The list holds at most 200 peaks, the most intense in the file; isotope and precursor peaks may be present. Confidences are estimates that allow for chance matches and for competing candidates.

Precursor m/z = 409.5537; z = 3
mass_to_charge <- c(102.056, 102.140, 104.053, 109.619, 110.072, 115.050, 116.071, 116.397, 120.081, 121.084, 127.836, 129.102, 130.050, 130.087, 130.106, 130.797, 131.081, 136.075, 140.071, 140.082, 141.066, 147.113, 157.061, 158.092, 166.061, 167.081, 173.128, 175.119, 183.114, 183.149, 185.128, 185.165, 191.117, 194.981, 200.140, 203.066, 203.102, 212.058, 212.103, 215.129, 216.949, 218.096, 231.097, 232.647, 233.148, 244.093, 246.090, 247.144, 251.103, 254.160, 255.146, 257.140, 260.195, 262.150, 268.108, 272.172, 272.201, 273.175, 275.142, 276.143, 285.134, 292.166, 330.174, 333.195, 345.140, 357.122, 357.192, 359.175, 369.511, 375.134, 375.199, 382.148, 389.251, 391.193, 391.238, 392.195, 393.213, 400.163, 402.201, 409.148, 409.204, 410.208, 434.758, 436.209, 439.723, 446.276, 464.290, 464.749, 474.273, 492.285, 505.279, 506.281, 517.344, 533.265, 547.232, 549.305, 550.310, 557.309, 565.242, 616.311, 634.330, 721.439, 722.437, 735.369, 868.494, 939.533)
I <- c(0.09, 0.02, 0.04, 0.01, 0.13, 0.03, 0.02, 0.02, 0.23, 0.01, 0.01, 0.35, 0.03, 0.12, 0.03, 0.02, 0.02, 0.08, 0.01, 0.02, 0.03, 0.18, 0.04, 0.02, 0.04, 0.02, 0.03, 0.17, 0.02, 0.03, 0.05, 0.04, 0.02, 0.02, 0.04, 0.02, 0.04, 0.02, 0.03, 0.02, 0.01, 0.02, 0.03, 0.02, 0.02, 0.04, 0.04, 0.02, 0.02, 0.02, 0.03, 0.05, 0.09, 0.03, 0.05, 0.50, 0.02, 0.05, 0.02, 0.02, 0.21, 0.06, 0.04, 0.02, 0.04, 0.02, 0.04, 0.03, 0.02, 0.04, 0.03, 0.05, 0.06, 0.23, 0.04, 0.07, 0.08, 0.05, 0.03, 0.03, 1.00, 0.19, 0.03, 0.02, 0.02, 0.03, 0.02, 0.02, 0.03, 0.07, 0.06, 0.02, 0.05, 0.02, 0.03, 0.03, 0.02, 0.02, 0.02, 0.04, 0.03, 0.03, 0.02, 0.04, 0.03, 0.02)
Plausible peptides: {"KYTVTENMLK": 0.99}
Formula: C54H91N13O17S | Theoretical neutral mass: 1225.6377 Da | Precursor error: +1.3 ppm | Matched intensity: 26% | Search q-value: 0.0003 | From protein: Flavin reductase (BLVRB, B5XFB2) | Measured neutral mass: 1225.639 Da | Order not shown by the fragments: K1-Y2
Assignments: 102.056 imm E, 104.053 imm M, 129.102 y1-18, 130.087 y1-17, 130.106 y1-18 isotope, 136.075 imm Y, 147.113 y1, 260.195 y2, 275.142 b2-17, 292.166 b2, 345.140 int(TEN), 357.122 int(ENM-18), 359.175 int(NML), 375.134 int(ENM), 375.199 b3-18, 391.238 y3, 393.213 b3, 464.290 a4, 474.273 b4-18, 492.285 b4, 505.279 y4, 506.281 y4 isotope, 616.311 y5-18, 634.330 y5, 735.369 y6

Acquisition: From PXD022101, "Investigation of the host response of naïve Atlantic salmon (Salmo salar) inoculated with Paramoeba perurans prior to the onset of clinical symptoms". The material is from Salmo salar. Naive Atlantic salmon were challenged with the amoeba Paramoeba perurans, the cause of amoebic gill disease, and gill and serum were sampled from unchallenged controls and at 2, 3, 4, 7, 9, 11 and 14 days post-inoculation (four fish per timepoint). Label-free proteomics compared each timepoint with naive controls to characterise the early host immune response. This deposit holds serum runs only. Sample details: material: blood serum. The peptides result from digestion with trypsin. Acquisition: HCD on Q Exactive.